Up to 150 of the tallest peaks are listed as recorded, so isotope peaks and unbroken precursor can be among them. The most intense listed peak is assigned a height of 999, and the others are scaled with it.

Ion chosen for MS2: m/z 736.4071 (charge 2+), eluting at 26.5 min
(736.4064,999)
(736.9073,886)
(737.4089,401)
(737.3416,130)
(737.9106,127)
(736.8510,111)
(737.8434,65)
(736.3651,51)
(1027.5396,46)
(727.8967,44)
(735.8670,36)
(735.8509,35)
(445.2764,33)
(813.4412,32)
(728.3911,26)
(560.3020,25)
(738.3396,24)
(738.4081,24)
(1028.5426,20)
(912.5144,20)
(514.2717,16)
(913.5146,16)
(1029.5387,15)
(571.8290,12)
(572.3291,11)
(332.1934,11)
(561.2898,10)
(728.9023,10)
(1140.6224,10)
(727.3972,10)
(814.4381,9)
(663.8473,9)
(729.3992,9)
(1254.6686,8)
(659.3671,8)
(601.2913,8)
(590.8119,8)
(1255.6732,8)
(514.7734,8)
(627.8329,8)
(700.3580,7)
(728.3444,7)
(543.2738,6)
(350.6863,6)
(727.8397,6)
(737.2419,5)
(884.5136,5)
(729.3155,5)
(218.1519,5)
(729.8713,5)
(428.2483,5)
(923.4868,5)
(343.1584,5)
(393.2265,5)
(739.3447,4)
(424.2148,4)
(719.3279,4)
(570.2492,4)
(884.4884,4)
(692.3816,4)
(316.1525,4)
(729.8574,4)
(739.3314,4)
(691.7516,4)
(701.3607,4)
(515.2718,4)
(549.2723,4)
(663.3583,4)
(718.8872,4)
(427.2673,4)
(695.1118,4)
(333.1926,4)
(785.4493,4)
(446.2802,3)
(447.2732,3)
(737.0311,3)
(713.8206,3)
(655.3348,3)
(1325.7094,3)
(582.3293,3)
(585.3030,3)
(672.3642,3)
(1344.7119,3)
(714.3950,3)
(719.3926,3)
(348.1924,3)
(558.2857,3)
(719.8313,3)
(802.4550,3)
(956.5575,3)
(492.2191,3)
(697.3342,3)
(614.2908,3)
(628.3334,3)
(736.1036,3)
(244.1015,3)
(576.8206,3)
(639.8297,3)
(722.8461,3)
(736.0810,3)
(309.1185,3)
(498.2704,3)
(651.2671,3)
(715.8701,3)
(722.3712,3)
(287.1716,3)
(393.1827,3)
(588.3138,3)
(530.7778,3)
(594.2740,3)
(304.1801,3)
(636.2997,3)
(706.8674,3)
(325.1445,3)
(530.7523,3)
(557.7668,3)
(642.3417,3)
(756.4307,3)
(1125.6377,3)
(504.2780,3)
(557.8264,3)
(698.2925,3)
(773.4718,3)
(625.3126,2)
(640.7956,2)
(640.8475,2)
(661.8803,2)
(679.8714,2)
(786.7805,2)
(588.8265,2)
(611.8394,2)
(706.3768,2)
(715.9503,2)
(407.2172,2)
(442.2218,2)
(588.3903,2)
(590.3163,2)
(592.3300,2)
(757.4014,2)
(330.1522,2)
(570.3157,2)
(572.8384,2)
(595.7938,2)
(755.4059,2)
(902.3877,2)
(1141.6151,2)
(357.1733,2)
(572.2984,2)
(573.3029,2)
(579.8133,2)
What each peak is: 218.1519: y2; 332.1934: y3; 445.2764: y4; 560.3020: y5; 659.3671: y6; 571.8290: y10++; 679.8714: y12++; 601.2913: b5; 700.3580: b6; 350.6863: b6++; 813.4412: b7; 912.5144: b8; 1027.5396: b9; 514.2717: b9++; 1140.6224: b10; 1254.6686: b11; 627.8329: b11++; 1325.7094: b12; 663.3583: b12++; 428.2483: y4-NH3; 543.2738: y5-NH3; 642.3417: y6-NH3; 427.2673: y8-H2O++; 1125.6377: y10-NH3; 672.3642: a6; 785.4493: a7; 884.5136: a8; 727.3972: precursor-H2O++; 727.8967: precursor-NH3++; 736.4064: precursor++; 343.1584: DIN internal; 446.2802: y4 M+1; 514.7734: b9++ M+1; 515.2718: b9++ M+2; 572.3291: y10++ M+1; 628.3334: b11++ M+1; 701.3607: b6 M+1; 736.9073: precursor++ M+1; 814.4381: b7 M+1; 913.5146: b8 M+1; 1028.5426: b9 M+1; 1029.5387: b9 M+2; 1255.6732: b11 M+1
Ranking: {"ITDRDVIVDINAK": "confident, 99%"}
Modified residues: none; Elemental formula: C63H110N18O22; Monoisotopic mass: 1470.8042 Da; Error: -3.1 ppm; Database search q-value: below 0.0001

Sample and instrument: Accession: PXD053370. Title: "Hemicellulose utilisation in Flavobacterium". Sample from Flavobacterium sp. F52. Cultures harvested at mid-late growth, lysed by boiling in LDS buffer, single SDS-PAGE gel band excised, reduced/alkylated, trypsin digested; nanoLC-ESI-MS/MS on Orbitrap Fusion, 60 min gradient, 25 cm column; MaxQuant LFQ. The protease here was trypsin. The mass spectrometer used for acquisition was Orbitrap Fusion.